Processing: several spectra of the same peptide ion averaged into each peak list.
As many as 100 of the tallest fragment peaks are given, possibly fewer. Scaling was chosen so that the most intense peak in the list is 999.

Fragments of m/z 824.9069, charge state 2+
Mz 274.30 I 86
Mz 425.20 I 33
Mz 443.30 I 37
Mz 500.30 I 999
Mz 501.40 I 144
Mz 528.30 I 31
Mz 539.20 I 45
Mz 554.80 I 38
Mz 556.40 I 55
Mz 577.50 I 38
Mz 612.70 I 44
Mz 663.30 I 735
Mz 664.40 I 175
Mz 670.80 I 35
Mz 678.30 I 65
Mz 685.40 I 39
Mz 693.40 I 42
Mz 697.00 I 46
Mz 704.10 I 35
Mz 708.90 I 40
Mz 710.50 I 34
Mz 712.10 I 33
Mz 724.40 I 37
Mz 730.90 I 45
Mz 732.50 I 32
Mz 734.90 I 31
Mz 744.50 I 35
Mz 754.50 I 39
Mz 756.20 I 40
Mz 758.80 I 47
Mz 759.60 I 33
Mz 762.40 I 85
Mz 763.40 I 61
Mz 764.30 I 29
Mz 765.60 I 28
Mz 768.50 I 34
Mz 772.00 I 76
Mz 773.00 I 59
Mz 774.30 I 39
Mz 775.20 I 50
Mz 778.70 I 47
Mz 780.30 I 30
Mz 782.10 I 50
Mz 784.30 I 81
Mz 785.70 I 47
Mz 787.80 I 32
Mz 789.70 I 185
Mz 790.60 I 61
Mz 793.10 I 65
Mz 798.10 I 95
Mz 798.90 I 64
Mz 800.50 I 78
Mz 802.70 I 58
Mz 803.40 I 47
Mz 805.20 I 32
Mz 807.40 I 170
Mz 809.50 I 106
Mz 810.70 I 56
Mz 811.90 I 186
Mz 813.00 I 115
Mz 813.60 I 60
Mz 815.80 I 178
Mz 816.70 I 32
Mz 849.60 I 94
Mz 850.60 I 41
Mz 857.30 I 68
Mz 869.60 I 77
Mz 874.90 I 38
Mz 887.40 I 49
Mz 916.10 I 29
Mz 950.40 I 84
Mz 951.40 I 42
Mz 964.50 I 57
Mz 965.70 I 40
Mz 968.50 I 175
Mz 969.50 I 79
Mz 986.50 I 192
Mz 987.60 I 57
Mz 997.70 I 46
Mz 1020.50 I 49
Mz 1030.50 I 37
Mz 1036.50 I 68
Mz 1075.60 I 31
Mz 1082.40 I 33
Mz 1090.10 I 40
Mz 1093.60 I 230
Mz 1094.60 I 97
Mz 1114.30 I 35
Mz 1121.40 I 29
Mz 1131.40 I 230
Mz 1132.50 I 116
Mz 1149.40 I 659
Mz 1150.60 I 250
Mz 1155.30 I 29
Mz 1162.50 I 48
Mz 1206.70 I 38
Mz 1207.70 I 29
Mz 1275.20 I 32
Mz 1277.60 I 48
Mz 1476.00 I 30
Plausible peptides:
  ELEAIEDSVYPEVR - 99%
Chemical formula: C72H113N17O27
Calculated mass: 1647.7992 Da
Share of listed intensity explained: 58%
Taxon: Schizosaccharomyces pombe
Order not fixed by the main ion series: E1-E3, P11-E12, V13-R14
Fragment matches:
274.30	y2 +VR
500.30	y4 +PE
663.30	y5 +Y
762.40	y6 +V
849.60	y7 +S
964.50	y8 +D
1093.60	y9 +E
1206.70	y10 +I
1277.60	y11 +A
443.30	b4
556.40	b5 +I
685.40	b6 +E
800.50	b7 +D
887.40	b8 +S
986.50	b9 +V
1149.40	b10 +Y
744.50	y6-H2O
1075.60	y9-H2O
968.50	b9-H2O
1131.40	b10-H2O
528.30	a5
815.80	p-H2O++
501.40	y4 M+1
664.40	y5 M+1
850.60	y7 M+1
969.50	b9-H2O M+1
987.60	b9 M+1
1094.60	y9 M+1
1132.50	b10-H2O M+1
1150.60	b10 M+1
1207.70	y10 M+1

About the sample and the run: The biological source of the sample is Schizosaccharomyces pombe. Peptide fragmentation: CID. The fragment scans are low resolution (about ±0.5 m/z).